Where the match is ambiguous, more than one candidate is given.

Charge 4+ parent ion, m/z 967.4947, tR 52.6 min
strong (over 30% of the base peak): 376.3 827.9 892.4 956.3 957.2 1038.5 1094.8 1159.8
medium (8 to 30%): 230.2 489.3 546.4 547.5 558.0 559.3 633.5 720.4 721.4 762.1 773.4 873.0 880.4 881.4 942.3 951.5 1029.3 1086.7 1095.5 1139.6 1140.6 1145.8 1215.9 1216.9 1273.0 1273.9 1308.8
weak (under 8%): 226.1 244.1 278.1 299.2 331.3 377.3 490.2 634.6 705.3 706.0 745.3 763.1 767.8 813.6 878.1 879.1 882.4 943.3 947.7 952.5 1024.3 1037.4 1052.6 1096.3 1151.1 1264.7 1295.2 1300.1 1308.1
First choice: (+229.16)-TNNWVNRPPTLMEQYNEINAISTAC(+57.02)SSGLK(+229.16)
Reliability: very strong
Modifications: a TMT 6/10/11-plex tag on the N-terminus, carbamidomethylation on C25 and a TMT 6/10/11-plex tag on K30
Elemental formula: C161[13C]8H270N44[15N]2O53S2
Intensity explained: 54%
Bonds covered: 24 of 29
Neutral mass: 3865.950 Da
Peak assignments: b14^2 = 956.3, b13^2 = 892.4, y1 = 376.3, b12^2 = 827.9, b16^2 = 1094.8, y6 = 880.4, y3 = 546.4, b11^2 = 762.1, y4 = 633.5, y5 = 720.4, y9 = 1139.6, b9 = 1308.8, b19^2 = 1273.0, b7^2 = 558.0, y9 isotope = 1140.6, y7 = 951.5, b18^2 = 1215.9, y2 = 489.3, y5 isotope = 721.4, b3 = 559.3, y3 isotope = 547.5, y6 isotope = 881.4, y8 = 1052.6, b4 = 745.3, y4 isotope = 634.6, b10^2 = 705.3, b1 = 331.3, y1 isotope = 377.3, y7 isotope = 952.5, b20^2 = 1308.1, b15^2 = 1037.4

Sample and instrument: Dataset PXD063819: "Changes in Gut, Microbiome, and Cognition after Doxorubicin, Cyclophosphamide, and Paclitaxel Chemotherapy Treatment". Sample from Mus musculus. The sample was digested using trypsin. Source instrument: Orbitrap Eclipse. Fragment m/z values are accurate only to about 0.5.